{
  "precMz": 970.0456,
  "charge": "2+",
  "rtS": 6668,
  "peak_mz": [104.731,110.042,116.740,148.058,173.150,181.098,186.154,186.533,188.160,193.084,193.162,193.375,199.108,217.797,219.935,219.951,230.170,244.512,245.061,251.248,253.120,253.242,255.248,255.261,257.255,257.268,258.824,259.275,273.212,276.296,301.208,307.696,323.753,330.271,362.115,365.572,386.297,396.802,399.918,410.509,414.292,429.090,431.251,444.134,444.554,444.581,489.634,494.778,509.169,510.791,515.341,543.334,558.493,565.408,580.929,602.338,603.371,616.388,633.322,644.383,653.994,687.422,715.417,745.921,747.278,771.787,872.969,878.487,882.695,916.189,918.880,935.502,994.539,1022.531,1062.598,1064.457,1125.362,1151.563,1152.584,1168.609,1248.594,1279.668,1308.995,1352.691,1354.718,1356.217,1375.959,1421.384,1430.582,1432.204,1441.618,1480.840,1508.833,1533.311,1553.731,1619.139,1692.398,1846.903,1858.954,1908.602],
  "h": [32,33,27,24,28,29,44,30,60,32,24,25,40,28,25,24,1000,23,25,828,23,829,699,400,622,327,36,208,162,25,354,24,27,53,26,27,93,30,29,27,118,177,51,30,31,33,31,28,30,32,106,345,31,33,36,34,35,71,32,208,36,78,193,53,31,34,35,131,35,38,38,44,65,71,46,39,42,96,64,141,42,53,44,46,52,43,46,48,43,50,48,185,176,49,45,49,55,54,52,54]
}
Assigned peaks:
y4: 431.251
b1: 301.208
b2: 414.292
b3: 543.334
b4: 644.383
b5: 715.417
b6: 878.487
b7: 935.502
b8: 1022.531
b9: 1151.563
b10: 1508.833
b10-H2O²⁺: 745.921
a1: 273.212
a2: 386.297
a3: 515.341
a4: 616.388
a5: 687.422
a8: 994.539
a10: 1480.840
whole tag: 230.170
Peptide call: (+229.16)-ALETAYGSEK(+229.16)PTLT
Confidence in the match: high, 99%
Modified residues: a TMT 6/10/11-plex tag on the N-terminus and a TMT 6/10/11-plex tag on K10
Molecular formula: C81[13C]8H145N17[15N]2O28
Calculated mass: 1938.0716 Da
Matched intensity: 34%
Bond coverage: 10 of 13

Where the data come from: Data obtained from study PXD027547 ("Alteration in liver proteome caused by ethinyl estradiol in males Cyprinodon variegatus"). Species: Cyprinodon variegatus. Experimental condition: run type: fraction series; material: liver; sex: male; TMT mix: 5 ethinyl estradiol 100 ng/L pools and 5 solvent control (DMSO) pools; time: 7 days exposure. The enzyme used for digestion was trypsin. Mass spectrometer: LTQ Orbitrap Elite.